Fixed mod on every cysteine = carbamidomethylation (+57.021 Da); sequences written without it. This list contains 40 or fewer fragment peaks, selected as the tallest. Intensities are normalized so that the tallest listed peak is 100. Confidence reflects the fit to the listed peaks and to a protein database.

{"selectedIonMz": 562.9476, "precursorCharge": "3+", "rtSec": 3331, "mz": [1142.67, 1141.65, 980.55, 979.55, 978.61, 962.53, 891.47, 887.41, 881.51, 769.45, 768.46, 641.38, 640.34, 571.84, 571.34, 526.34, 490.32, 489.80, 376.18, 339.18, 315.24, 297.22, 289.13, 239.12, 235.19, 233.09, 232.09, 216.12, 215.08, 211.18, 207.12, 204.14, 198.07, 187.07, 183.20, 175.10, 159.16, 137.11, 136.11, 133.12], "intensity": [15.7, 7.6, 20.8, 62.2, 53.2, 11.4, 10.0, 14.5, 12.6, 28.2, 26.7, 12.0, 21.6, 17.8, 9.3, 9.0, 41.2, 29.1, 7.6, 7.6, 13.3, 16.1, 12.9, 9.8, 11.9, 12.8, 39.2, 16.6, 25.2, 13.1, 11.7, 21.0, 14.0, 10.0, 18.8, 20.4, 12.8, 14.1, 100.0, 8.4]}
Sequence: ACQSVYPLQNTHIR, 0.99
Mods: only the fixed ones
Precursor error: -5.8 ppm
Share of listed intensity explained: 44%
Bond coverage: 8 of 13
Residues the ladder does not order: A1-C2, Q3-V5, T11-I13
Interpreted peaks: 136.11 immonium Y; 175.10 y1; 204.14 a2; 232.09 b2; 489.80 y8^2; 526.34 y4; 571.34 y9^2; 640.34 y5; 641.38 y5 13C; 768.46 y6; 881.51 y7; 978.61 y8; 1141.65 y9

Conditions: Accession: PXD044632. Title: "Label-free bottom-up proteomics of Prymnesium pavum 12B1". The sample was sourced from Prymnesium parvum. Recorded for this sample: strain: 12B1; material: lyophilized cell pellet; extract: tryptic peptides (urea/SDS lysate). enzyme=trypsin. Instrument: Orbitrap Fusion, HCD. Expect fragment mass errors of up to 0.5 m/z.